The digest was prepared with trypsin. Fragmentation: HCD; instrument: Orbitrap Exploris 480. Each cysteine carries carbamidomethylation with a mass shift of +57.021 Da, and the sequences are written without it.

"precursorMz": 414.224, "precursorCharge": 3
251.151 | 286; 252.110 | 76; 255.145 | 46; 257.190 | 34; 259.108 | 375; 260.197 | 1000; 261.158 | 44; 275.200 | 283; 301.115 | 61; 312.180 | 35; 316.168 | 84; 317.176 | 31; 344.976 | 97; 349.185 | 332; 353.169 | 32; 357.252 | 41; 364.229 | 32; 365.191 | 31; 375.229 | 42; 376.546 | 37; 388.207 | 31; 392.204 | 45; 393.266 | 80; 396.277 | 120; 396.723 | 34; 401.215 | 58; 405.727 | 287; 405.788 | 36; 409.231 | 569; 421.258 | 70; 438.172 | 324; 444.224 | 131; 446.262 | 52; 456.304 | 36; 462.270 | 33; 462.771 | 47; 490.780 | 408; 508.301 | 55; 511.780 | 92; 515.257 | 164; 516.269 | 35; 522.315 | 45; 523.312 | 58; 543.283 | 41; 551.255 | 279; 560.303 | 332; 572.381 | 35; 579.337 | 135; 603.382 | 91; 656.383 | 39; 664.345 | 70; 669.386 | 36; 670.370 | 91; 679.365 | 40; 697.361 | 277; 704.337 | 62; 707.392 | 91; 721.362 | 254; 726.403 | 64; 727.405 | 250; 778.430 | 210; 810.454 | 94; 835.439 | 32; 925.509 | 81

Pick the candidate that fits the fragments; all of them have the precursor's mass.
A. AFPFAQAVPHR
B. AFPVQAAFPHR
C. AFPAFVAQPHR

The answer is A, AFPFAQAVPHR. Compare the matched b and y ions: 9 for A, 6 for B and 6 for C.

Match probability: 0.99
Fragment matches: y3 at 409.231, y7 at 778.430, y5 at 579.337, y9^2 at 511.780, y6 at 707.392, b3 at 316.168, y8 at 925.509, y4 at 508.301, y3-NH3 at 392.204, b5-H2O at 516.269, y2 at 312.180